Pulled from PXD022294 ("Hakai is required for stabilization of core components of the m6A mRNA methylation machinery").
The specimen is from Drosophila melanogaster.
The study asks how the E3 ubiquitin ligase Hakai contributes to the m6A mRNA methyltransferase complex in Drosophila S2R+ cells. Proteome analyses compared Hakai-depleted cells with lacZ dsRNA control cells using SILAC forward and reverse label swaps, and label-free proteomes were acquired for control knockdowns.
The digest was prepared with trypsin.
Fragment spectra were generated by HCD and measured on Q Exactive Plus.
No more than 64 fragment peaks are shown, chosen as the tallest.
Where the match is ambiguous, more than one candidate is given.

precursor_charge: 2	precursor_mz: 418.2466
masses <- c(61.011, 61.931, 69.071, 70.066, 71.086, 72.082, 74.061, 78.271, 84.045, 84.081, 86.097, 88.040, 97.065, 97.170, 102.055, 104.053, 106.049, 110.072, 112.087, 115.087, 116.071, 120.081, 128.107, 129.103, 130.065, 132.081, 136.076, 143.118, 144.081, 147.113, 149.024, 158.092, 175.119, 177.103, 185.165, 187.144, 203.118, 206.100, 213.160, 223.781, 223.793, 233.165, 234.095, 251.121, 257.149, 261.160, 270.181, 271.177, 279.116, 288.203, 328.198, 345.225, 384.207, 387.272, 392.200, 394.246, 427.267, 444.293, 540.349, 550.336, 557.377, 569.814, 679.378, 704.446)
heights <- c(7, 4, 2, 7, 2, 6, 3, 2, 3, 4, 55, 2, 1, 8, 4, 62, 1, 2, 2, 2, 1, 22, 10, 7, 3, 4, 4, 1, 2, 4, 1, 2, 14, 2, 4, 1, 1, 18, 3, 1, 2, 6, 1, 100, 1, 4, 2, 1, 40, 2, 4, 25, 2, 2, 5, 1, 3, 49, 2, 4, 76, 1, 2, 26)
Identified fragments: 175.12 y1+ +R | 288.20 y2+ +L | 345.23 y3+ +G | 444.29 y4+ +V | 557.38 y5+ +I | 704.45 y6+ +F | 279.12 b2+ +MF | 392.20 b3+ +I | 158.09 y1-NH3+ | 271.18 y2-NH3+ | 328.20 y3-NH3+ | 427.27 y4-NH3+ | 540.35 y5-NH3+ | 251.12 a2+ | 185.17 int. IV-CO | 213.16 int. IV | 233.17 int. FI-CO | 261.16 int. FI | 270.18 int. IVG | 72.08 imm(V) | 86.10 imm(L/I) | 104.05 imm(M) | 112.09 imm(R-NH3) | 120.08 imm(F)
ID: MFIVGLR
Match probability: 0.99
PTMs: none | Monoisotopic mass: 834.4786 Da | Intensity explained: 80% | Precursor neutral mass: 834.479 Da | Stretches of unproven order: none